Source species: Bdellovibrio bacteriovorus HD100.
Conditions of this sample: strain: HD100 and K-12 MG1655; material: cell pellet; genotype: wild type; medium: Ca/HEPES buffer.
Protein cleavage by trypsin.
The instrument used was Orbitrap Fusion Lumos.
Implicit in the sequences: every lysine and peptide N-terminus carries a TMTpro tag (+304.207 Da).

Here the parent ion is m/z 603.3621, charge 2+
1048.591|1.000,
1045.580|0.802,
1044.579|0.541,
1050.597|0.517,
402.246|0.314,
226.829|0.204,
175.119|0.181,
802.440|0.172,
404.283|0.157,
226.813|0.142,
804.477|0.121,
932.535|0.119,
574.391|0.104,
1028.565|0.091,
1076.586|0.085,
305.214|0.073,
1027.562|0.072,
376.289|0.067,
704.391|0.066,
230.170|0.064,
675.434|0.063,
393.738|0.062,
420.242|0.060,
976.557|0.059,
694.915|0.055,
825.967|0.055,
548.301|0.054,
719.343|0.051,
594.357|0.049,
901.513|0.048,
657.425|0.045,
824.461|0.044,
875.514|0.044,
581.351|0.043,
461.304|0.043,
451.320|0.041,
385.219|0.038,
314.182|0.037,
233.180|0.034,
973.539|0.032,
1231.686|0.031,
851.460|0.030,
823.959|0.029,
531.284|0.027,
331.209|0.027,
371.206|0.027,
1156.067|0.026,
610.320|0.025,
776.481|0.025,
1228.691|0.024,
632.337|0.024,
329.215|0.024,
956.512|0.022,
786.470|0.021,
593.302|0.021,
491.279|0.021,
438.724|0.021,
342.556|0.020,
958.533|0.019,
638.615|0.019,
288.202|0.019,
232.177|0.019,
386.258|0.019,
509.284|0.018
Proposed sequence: VGLTEAGVR (75%); else VGITEAGVR (20%)
I/L variants: identical fragment masses.
Precursor neutral mass: 1204.710 Da
Labelled peaks, taking the likeliest candidate: 175.119 = y1; 305.214 = intact tag; 314.182 = y3-NH3; 331.209 = y3; 376.289 = a1; 385.219 = y4-NH3; 402.246 = y4; 404.283 = b1; 461.304 = b2; 531.284 = y5; 574.391 = b3; 594.357 = precursor-H2O²⁺; 632.337 = y6; 657.425 = b4-H2O; 675.434 = b4; 776.481 = a5; 786.470 = b5-H2O; 802.440 = y8; 804.477 = b5; 875.514 = b6; 932.535 = b7